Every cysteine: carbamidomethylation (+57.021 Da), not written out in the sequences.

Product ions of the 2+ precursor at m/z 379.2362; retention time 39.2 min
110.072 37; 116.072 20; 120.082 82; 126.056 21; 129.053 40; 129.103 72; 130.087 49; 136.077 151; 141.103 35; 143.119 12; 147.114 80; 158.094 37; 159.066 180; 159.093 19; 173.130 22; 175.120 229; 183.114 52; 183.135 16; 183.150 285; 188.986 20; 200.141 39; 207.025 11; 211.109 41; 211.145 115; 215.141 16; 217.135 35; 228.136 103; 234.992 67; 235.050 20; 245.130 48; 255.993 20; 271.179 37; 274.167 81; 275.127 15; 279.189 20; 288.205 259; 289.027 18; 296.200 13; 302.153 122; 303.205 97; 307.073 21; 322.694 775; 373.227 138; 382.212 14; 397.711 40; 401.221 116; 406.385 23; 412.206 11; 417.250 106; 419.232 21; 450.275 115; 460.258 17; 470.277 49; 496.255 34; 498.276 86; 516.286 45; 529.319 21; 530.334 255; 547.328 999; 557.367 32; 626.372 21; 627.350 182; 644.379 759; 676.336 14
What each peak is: 120.082 is imm. F, 129.103 is y1-H2O, 130.087 is y1-NH3, 147.114 is y1, 183.150 is a2, 211.145 is b2, 217.135 is int(PF-CO), 245.130 is int(PF), 274.167 is y5^2, 302.153 is int(PFG), 303.205 is y3, 322.694 is y6^2, 401.221 is int(PFGV), 450.275 is y4, 498.276 is int(PPFGV), 547.328 is y5, 627.350 is y6-NH3, 644.379 is y6
Shortlist:
#1 LPPFGVK	confident, 99%
Formula: C38H60N8O8
Theoretical neutral mass: 756.4534 Da
Intensity explained: 63%
Organism: Homo sapiens
Precursor neutral mass: 756.458 Da
Order not shown by the fragments: G5-V6

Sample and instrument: Organism: Homo sapiens. Proteins were proteolysed with trypsin. Ions fragmented via HCD.